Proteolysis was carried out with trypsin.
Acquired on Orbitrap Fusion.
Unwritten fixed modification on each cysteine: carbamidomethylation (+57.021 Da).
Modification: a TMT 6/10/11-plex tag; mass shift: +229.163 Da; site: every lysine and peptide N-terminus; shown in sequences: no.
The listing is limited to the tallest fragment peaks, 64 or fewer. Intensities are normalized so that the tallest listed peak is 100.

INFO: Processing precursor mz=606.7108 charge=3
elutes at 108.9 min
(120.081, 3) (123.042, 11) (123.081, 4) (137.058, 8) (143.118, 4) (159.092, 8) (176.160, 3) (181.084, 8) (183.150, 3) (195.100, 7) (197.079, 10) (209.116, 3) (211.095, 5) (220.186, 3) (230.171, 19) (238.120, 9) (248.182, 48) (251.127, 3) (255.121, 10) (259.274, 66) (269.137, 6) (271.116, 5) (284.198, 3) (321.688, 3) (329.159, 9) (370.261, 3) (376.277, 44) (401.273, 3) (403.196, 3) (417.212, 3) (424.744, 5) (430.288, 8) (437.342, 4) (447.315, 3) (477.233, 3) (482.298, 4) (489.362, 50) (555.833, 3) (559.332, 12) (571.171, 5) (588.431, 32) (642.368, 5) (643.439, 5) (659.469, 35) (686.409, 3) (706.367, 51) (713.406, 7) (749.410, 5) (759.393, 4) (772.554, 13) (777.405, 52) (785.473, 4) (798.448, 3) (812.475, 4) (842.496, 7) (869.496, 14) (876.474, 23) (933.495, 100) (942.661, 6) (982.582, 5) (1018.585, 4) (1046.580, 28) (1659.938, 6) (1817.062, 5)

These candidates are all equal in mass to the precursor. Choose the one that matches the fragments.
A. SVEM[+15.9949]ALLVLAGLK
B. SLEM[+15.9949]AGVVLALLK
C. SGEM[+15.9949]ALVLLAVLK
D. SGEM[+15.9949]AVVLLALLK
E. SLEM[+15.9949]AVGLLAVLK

E fits best. The matched b and y ions number 4 for A, 7 for B, 7 for C, 2 for D and 13 for E.

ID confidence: secure
Annotated peaks: 376.28 is y1; 489.36 is y2; 588.43 is y3; 659.47 is y4; 772.55 is y5; 942.66 is y7; 430.29 is b2; 559.33 is b3; 706.37 is b4; 777.41 is b5; 876.47 is b6; 933.50 is b7; 1046.58 is b8; 686.41 is y11-NH3^2; 642.37 is b4-CH4SO; 713.41 is b5-CH4SO; 759.39 is b5-H2O; 812.48 is b6-CH4SO; 869.50 is b7-CH4SO; 982.58 is b8-CH4SO; 749.41 is a5; 1018.59 is a8; 284.20 is int GLL; 230.17 is cleaved tag